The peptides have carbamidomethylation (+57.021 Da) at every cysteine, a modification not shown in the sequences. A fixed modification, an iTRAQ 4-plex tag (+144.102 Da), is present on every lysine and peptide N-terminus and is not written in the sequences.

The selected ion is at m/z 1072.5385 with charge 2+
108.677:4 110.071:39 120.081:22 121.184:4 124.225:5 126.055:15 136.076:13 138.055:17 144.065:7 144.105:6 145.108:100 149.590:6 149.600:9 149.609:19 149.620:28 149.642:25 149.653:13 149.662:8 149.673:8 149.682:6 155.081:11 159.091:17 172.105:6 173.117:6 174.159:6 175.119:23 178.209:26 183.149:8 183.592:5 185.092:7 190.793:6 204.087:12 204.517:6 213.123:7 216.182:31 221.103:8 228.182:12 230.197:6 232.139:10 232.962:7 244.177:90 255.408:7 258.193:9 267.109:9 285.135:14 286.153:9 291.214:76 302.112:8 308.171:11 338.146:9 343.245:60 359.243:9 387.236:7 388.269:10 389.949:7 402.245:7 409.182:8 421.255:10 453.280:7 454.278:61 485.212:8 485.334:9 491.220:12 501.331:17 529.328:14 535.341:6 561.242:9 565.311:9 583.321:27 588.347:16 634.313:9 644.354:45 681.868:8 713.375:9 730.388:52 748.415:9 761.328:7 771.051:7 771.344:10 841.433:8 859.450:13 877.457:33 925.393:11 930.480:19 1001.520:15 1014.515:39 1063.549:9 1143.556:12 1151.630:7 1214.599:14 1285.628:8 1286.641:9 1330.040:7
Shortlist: {"VVWDSQAAEHFFEYK": "99%"}
Calculated mass: 2143.0618 Da
Precursor error: +0.3 ppm
Bonds covered: 13 of 14
Protein match: Chitinase domain-containing protein 1 (Chid1, Q922Q9)
Taxon: Mus musculus
Observed mass: 2143.062 Da
Labelled peaks:
- 110.071: imm(H)
- 120.081: imm(F)
- 136.076: imm(Y)
- 145.108: tag ion
- 159.091: imm(W)
- 216.182: a1
- 244.177: b1
- 267.109: internal EH
- 285.135: internal HF
- 286.153: internal VW
- 291.214: y1
- 302.112: internal WD
- 338.146: internal AEH
- 343.245: b2
- 409.182: internal AAEH
- 454.278: y2
- 485.212: internal AEHF
- 501.331: a3
- 529.328: b3
- 561.242: internal EHFF
- 565.311: y3-H2O
- 583.321: y3
- 634.313: b10^2
- 644.354: b4
- 713.375: b5-H2O
- 730.388: y4
- 841.433: b6-H2O
- 859.450: b6
- 877.457: y5
- 930.480: b7
- 1001.520: b8
- 1014.515: y6
- 1063.549: parent-H2O^2
- 1143.556: y7
- 1214.599: y8
- 1285.628: y9
- 1286.641: y9 isotope

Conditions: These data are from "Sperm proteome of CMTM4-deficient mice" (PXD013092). The sample under study is from Mus musculus. Sample conditions: material: sperm; itraq mix: Cmtm4 knockout and wild type. Protein cleavage by trypsin. The peptides were measured on Q Exactive.